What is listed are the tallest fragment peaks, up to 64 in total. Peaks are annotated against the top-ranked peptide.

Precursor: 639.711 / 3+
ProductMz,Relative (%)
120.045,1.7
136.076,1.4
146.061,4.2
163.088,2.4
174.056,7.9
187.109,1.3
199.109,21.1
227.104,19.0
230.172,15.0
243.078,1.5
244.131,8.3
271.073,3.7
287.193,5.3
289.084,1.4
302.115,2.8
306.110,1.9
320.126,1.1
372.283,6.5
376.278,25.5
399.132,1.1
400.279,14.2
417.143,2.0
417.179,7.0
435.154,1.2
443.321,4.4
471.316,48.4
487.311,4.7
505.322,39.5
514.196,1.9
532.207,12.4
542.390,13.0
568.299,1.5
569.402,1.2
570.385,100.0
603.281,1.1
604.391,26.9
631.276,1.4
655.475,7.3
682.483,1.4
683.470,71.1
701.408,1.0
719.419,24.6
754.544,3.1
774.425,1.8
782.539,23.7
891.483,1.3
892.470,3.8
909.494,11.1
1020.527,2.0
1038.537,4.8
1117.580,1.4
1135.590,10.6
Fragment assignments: 376.278 = y1 | 505.322 = y2 | 604.391 = y3 | 719.419 = y4 | 909.494 = y5 | 1038.537 = y6 | 1135.590 = y7 | 568.299 = y7^2 | 287.193 = b1 | 400.279 = b2 | 471.316 = b3 | 570.385 = b4 | 683.470 = b5 | 782.539 = b6 | 487.311 = y2-H2O | 701.408 = y4-H2O | 891.483 = y5-H2O | 892.470 = y5-NH3 | 1020.527 = y6-H2O | 1117.580 = y7-H2O | 372.283 = a2 | 443.321 = a3 | 542.390 = a4 | 655.475 = a5 | 754.544 = a6 | 199.109 = int. PE-CO | 227.104 = int. PE | 302.115 = int. EW(kyn)-H2O | 306.110 = int. W(kyn)D | 320.126 = int. EW(kyn) | 417.143 = int. EW(kyn)D-H2O | 417.179 = int. PEW(kyn) | 435.154 = int. EW(kyn)D | 532.207 = int. PEW(kyn)D | 631.276 = int. PEW(kyn)DV | 230.172 = tag ion
Putative IDs:
* (tmt)-GIAVIVPEW(kyn)DVEK(tmt) (confidence 90%)
Explained intensity: 93%
Protein: Pyruvate:ferredoxin oxidoreductase (Dhaf_0054, B8FY18)
Precursor neutral mass: 1916.111 Da

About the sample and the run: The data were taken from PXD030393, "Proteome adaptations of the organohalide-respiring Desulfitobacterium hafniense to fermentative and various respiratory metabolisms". This one is from Desulfitobacterium hafniense DCB-2. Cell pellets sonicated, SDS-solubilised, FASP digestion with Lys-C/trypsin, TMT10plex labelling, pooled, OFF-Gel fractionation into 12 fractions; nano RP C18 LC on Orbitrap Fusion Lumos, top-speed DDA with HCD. Experimental condition: strain: DCB-2; material: cells; extract: OFF-Gel peptide fraction; fraction: 01. Digestion protease: trypsin. Tandem mass spectra were obtained on Orbitrap Fusion Lumos by means of HCD fragmentation.